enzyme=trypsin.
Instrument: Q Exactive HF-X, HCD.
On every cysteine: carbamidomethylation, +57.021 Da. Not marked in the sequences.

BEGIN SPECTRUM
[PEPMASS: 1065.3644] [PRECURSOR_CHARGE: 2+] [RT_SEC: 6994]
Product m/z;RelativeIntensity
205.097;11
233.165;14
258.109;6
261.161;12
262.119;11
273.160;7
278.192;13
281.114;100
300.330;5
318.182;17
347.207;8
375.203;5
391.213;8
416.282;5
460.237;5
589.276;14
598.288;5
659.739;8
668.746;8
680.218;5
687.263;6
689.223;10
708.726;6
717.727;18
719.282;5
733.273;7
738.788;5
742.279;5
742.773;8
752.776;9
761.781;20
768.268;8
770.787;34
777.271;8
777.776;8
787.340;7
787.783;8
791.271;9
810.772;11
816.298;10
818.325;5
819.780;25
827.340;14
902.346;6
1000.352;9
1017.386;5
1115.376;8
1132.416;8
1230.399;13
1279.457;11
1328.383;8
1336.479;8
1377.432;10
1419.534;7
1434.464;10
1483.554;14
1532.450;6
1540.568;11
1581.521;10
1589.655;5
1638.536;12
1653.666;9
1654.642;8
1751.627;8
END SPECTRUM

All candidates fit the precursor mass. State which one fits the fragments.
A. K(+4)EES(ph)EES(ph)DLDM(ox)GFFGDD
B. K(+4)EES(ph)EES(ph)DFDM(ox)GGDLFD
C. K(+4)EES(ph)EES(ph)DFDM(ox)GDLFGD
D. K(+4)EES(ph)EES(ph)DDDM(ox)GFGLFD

Selected: D, K(+4)EES(ph)EES(ph)DDDM(ox)GFGLFD.

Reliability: 99%
Fragment annotation:
205.097 → internal-GF
233.165 → internal-LF-CO
261.161 → internal-LF
262.119 → internal-GFG
281.114 → y(2)
318.182 → internal-FGL
375.203 → internal-GFGL
391.213 → b(3)
460.237 → b(4)-H3PO4
589.276 → b(5)-H3PO4
598.288 → y(5)
687.263 → b(5)
689.223 → b(11)-H3PO4 2+
717.727 → b(12)-H3PO4 2+
791.271 → b(13)-H3PO4 2+
816.298 → b(6)
819.780 → b(14)-H3PO4 2+
1000.352 → b(8)-H3PO4
1115.376 → b(9)-H3PO4
1230.399 → b(10)-H3PO4
1328.383 → b(10)
1377.432 → b(11)-H3PO4
1434.464 → b(12)-H3PO4
1532.450 → b(12)
1581.521 → b(13)-H3PO4
1638.536 → b(14)-H3PO4
1751.627 → b(15)-H3PO4